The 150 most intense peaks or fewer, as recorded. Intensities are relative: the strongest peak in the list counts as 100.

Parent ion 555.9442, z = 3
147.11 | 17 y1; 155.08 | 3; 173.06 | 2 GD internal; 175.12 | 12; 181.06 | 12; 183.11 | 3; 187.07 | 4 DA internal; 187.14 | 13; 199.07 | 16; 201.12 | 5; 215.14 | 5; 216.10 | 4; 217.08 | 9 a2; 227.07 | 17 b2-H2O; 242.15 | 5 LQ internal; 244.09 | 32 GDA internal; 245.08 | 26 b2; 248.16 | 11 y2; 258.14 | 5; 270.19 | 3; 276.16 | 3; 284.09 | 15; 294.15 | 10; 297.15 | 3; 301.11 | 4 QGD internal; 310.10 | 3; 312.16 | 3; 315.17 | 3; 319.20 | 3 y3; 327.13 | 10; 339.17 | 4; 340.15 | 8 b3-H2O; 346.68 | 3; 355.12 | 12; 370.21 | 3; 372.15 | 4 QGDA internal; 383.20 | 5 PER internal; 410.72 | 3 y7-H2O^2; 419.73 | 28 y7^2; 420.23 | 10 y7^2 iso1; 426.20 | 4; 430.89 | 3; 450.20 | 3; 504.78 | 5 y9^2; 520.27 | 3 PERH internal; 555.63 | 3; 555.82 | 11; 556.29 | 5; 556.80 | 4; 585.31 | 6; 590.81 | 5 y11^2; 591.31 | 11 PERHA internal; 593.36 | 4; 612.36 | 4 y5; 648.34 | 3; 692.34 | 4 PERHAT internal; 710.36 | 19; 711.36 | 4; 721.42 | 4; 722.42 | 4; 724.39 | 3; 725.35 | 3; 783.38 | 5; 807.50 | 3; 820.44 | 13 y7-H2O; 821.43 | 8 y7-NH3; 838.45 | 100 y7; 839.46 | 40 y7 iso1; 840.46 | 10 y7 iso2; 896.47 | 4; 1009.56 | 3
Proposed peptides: {"EDLQGDAVPERHATK": "high"}
Mass error: -0.6 ppm; Intensity explained: 61%

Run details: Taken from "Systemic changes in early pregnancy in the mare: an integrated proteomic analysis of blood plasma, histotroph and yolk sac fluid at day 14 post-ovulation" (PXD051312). Material from Equus caballus was analysed. Proteins were cut into peptides with trypsin. Fragmented using HCD.